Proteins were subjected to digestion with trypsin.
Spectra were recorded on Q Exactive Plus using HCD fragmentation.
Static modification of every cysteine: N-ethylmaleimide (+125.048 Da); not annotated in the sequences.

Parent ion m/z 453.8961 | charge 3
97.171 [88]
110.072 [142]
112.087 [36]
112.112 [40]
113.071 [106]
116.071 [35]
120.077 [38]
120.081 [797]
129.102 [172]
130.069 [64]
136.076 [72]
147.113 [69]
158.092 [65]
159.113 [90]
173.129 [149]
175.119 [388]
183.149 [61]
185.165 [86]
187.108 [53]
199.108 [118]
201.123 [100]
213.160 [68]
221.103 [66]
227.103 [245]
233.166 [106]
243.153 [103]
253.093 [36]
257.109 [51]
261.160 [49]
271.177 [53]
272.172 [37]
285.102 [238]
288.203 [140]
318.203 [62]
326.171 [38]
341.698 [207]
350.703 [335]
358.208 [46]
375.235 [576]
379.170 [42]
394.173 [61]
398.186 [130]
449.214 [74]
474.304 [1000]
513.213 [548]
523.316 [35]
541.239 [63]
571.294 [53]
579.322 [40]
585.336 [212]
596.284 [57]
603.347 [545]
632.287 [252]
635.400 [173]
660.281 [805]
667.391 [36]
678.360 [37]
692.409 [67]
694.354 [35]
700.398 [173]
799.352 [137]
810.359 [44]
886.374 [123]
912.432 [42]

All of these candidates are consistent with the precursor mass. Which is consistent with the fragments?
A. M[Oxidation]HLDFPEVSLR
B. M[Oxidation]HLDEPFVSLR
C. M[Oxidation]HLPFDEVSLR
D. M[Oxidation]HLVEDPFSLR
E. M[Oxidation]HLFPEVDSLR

A

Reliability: near certain, 99%
Explained peaks: 474.304 [y4+], 660.281 [b5+], 120.081 [imm(F)], 375.235 [y3+], 513.213 [b4+], 603.347 [y5+], 175.119 [y1+], 350.703 [y6++], 632.287 [a5+], 227.103 [internal PE], 285.102 [b2+], 585.336 [y5-H2O+], 341.698 [y6-H2O++], 700.398 [y6+], 173.129 [internal SL-CO], 110.072 [imm(H)], 288.203 [y2+], 398.186 [b3+], 886.374 [b7+], 199.108 [internal PE-CO], 201.123 [internal SL], 159.113 [internal VS-CO], 449.214 [b4-CH4SO+], 221.103 [b2-CH4SO+], 158.092 [y1-NH3+], 596.284 [b5-CH4SO+], 271.177 [y2-NH3+], 187.108 [internal VS], 257.109 [b4++], 358.208 [y3-NH3+], 379.170 [b6++], 326.171 [internal PEV], 112.087 [imm(R-NH3)]